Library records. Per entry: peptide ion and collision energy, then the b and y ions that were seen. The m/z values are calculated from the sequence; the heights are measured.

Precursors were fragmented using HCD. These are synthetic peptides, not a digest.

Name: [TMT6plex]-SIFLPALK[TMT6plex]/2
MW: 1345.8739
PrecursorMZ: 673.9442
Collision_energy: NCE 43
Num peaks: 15
317.202 82 b(1)
329.228 2 y(4) 2+
376.276 54 y(1)
430.286 75 b(2)
489.360 27 y(2)
560.397 12 y(3)
577.355 100 b(3)
657.450 98 y(4)
690.439 38 b(4)
770.534 12 y(5)
787.492 3 b(5)
858.529 6 b(6)
917.602 7 y(6)
971.613 2 b(7)
1030.686 2 y(7)

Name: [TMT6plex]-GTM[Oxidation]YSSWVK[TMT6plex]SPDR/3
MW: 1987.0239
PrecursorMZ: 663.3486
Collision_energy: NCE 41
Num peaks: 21
175.119 100 y(1)
287.192 11 b(1)
387.199 18 y(3)
388.239 17 b(2)
416.248 2 y(5) 2+
465.782 6 y(6) 2+
474.231 19 y(4)
535.275 11 b(3)
558.822 14 y(7) 2+
602.338 12 y(8) 2+
645.854 7 y(9) 2+
698.338 4 b(4)
727.385 13 y(10) 2+
785.370 3 b(5)
831.489 15 y(5)
872.402 4 b(6)
930.557 8 y(6)
1116.636 8 y(7)
1203.668 7 y(8)
1290.700 9 y(9)
1453.764 4 y(10)

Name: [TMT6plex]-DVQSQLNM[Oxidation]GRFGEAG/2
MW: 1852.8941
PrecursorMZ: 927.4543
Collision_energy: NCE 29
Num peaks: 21
345.197 100 b(1)
444.266 55 b(2)
480.209 7 y(5)
572.324 56 b(3)
636.310 6 y(6)
659.356 21 b(4)
687.854 15 b(10) 2+
693.331 27 y(7)
761.388 5 b(11) 2+
787.415 41 b(5)
854.420 47 b(13) 2+
889.938 17 b(14) 2+
900.499 36 b(6)
954.410 7 y(9)
1014.542 20 b(7)
1161.577 8 b(8)
1195.552 7 y(11)
1218.599 27 b(9)
1282.584 9 y(12)
1410.643 14 y(13)
1509.711 14 y(14)

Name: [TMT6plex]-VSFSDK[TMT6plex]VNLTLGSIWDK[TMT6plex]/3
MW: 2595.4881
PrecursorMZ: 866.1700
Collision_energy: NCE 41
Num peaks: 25
329.239 40 b(1)
376.276 100 y(1)
416.271 24 b(2)
491.303 26 y(2)
561.832 18 b(6) 2+
563.339 14 b(3)
611.366 11 b(7) 2+
650.371 9 b(4)
668.387 43 b(8) 2+
677.382 31 y(3)
724.929 11 b(9) 2+
765.398 60 b(5)
775.453 12 b(10) 2+
790.466 7 y(4)
831.995 4 b(11) 2+
877.498 7 y(5)
904.022 4 b(13) 2+
934.520 17 y(6)
1047.604 7 y(7)
1122.656 6 b(6)
1134.636 3 y(16) 2+
1148.651 8 y(8)
1261.735 4 y(9)
1335.767 8 b(8)
1375.778 4 y(10)

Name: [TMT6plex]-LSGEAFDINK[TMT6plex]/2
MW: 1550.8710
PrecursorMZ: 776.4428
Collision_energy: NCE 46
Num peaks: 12
343.254 85 b(1)
376.276 44 y(1)
430.286 47 b(2)
487.308 39 b(3)
490.319 39 y(2)
603.403 24 y(3)
616.350 100 b(4)
687.387 34 b(5)
718.430 6 y(4)
834.456 12 b(6)
865.498 4 y(5)
949.483 43 b(7)

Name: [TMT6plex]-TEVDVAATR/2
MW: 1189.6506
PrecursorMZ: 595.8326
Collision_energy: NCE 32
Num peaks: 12
175.119 42 y(1)
331.218 8 b(1)
460.260 17 b(2)
517.309 100 y(5)
559.329 8 b(3)
674.356 100 b(4)
731.405 8 y(7)
773.424 17 b(5)
844.461 25 b(6)
860.447 8 y(8)
915.498 17 b(7)
1016.546 8 b(8)

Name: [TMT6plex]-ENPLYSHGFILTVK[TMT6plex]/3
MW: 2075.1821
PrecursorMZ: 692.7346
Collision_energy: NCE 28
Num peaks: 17
376.276 35 y(1)
475.344 30 y(2)
535.777 14 b(7) 2+
564.288 44 b(8) 2+
572.358 9 y(8) 2+
576.392 54 y(3)
637.822 88 b(9) 2+
683.393 10 b(4)
689.476 69 y(4)
694.364 100 b(10) 2+
750.906 38 b(11) 2+
801.430 7 b(12) 2+
802.560 24 y(5)
846.456 11 b(5)
933.488 16 b(6)
949.628 11 y(6)
1006.650 26 y(7)

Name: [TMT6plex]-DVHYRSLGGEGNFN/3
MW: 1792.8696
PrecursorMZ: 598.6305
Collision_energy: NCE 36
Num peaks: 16
133.061 34 y(1)
280.129 10 y(2)
291.166 3 b(3) 2+
345.197 16 b(1)
444.266 8 b(2)
450.748 5 b(5) 2+
494.264 4 b(6) 2+
550.806 6 b(7) 2+
579.317 9 b(8) 2+
581.324 5 b(3)
607.828 18 b(9) 2+
672.349 30 b(10) 2+
700.860 34 b(11) 2+
744.388 21 b(4)
757.881 100 b(12) 2+
831.415 3 b(13) 2+

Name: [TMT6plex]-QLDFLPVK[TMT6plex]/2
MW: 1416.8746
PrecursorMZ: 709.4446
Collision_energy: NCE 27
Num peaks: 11
358.229 38 b(1)
376.276 33 y(1)
471.313 21 b(2)
572.397 100 y(3)
586.340 90 b(3)
685.481 17 y(4)
733.408 28 b(4)
832.549 57 y(5)
846.492 62 b(5)
947.576 18 y(6)
1060.660 16 y(7)

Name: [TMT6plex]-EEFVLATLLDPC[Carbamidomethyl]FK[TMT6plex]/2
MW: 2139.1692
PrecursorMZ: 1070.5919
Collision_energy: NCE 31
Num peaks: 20
359.213 7 b(1)
376.276 13 y(1)
488.255 12 b(2)
523.344 4 y(2)
635.324 13 b(3)
683.375 2 y(3)
734.392 26 b(4)
780.428 100 y(4)
847.476 23 b(5)
895.455 12 y(5)
918.513 17 b(6)
1008.539 10 y(6)
1019.561 11 b(7)
1121.623 6 y(7)
1132.645 6 b(8)
1222.670 7 y(8)
1245.729 6 b(9)
1293.707 7 y(9)
1360.756 37 b(10)
1406.792 5 y(10)

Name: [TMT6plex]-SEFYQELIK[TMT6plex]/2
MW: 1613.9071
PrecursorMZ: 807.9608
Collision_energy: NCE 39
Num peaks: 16
317.202 26 b(1)
376.276 100 y(1)
446.245 64 b(2)
489.360 38 y(2)
593.313 43 b(3)
602.444 30 y(3)
731.486 18 y(4)
756.377 26 b(4)
859.545 13 y(5)
884.435 24 b(5)
1013.478 45 b(6)
1022.608 11 y(6)
1126.562 26 b(7)
1169.677 8 y(7)
1239.646 14 b(8)
1298.719 3 y(8)

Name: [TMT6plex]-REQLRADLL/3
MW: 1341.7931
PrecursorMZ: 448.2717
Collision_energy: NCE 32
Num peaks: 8
132.102 100 y(1)
193.639 18 b(1) 2+
245.186 18 y(2)
258.161 18 b(2) 2+
492.301 9 b(6) 2+
549.815 91 b(7) 2+
606.357 18 b(8) 2+
828.494 9 y(7)

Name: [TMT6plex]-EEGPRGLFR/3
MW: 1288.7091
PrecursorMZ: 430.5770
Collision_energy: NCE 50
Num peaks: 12
175.119 92 y(1)
322.187 22 y(2)
359.213 100 b(1)
373.227 1 y(6) 2+
399.719 21 b(5) 2+
401.738 3 y(7) 2+
428.230 5 b(6) 2+
435.271 7 y(3)
488.255 71 b(2)
492.293 48 y(4)
545.277 46 b(3)
642.330 3 b(4)

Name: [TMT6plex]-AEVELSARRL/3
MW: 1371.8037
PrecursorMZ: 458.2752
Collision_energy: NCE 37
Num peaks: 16
222.656 1 y(3) 2+
258.174 4 y(4) 2+
288.203 6 y(2)
301.207 17 b(1)
301.690 46 y(5) 2+
358.232 54 y(6) 2+
422.754 3 y(7) 2+
430.250 100 b(2)
515.341 2 y(4)
529.318 76 b(3)
536.809 9 y(9) 2+
543.311 13 b(8) 2+
602.373 8 y(5)
658.361 84 b(4)
771.445 5 b(5)
844.500 2 y(7)